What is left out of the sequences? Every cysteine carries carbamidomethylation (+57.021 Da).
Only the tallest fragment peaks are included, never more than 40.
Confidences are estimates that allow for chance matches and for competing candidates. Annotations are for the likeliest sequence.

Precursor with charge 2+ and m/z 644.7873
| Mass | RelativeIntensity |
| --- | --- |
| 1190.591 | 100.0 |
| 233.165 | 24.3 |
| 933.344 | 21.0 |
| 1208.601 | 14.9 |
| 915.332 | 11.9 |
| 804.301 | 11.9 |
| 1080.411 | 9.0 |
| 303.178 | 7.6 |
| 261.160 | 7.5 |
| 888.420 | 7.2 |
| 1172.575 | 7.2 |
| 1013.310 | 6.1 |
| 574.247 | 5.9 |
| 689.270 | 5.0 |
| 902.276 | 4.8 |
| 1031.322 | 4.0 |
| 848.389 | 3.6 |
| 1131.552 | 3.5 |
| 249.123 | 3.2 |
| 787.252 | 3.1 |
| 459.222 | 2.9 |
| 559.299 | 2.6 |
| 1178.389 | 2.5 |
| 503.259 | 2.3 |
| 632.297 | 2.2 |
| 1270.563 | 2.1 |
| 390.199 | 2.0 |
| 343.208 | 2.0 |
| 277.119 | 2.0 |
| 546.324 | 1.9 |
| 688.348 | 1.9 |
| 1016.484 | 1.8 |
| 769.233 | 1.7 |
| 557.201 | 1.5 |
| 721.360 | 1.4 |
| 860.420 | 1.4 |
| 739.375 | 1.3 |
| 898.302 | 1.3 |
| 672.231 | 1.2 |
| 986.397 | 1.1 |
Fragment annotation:
y2	303.18
y4	503.26
y5	632.30
b3	343.21
b8	986.40
y7-98	848.39
b5-98	559.30
b8-98	888.42
b9-98	1016.48
Candidate: SVRFS(+79.97)EAEQR (high, 90%)
Theoretical neutral mass: 1287.5609 Da; Mass error: -0.6 ppm; Explained intensity: 10%; Protein: DNA replication licensing factor MCM7 (MCM7, P33993); Protein's organism: Homo sapiens

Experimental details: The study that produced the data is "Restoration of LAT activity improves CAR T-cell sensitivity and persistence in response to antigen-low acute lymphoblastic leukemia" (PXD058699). Sample source (organism): Homo sapiens. SDS/TCEP lysis, SP3 digestion with Lys-C/trypsin, TiO2 then Fe-NTA phosphopeptide enrichment, high-pH C18 fractionation into 12 concatenated fractions; SILAC (light/medium/heavy) analysed on Q Exactive HF-X. Protease used: trypsin. The measurements were made on Q Exactive HF-X. Fragment peaks have been charge-reduced to 1+ wherever their charge could be determined.